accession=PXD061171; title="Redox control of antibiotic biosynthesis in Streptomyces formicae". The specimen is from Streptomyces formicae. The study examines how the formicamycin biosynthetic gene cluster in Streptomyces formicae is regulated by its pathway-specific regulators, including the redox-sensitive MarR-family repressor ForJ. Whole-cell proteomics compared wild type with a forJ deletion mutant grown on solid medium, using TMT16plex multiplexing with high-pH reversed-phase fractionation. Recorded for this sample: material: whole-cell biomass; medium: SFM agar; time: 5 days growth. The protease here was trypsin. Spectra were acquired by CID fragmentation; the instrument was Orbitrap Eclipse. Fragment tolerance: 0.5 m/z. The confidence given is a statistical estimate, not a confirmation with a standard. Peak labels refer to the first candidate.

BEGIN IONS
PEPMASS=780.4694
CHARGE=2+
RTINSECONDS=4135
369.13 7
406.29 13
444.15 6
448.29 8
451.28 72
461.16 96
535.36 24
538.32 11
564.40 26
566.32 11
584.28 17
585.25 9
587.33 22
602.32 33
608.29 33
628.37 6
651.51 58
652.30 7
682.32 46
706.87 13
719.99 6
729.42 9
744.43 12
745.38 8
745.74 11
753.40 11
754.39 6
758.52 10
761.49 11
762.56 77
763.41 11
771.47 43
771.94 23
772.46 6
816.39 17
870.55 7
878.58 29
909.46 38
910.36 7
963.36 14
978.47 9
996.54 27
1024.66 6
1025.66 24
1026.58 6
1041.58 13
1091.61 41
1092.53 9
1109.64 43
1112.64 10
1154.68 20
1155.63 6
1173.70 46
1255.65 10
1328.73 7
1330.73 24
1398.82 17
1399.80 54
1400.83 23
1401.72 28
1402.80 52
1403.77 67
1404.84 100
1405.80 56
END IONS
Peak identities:
451.28	y1+
564.40	y2+
651.51	y3+
878.58	y5+
1025.66	y6+
1154.68	y7+
406.29	b1+
535.36	b2+
682.32	b3+
909.46	b5+
996.54	b6+
1109.64	b7+
761.49	y4-H2O+
978.47	b6-H2O+
1091.61	b7-H2O+
771.47	precursor-H2O++
910.36	b5+ iso1
1026.58	y6+ iso1
1092.53	b7-H2O+ iso1
1155.63	y7+ iso1
Top candidate: [+304.2071]-TEFVQSIK[+304.2071]
Chance of being right: 0.99
Modified residues: a TMTpro tag on the N-terminus and a TMTpro tag on K8
Mass error: +1.7 ppm
Intensity explained: 35%
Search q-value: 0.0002
Precursor neutral mass: 1558.924 Da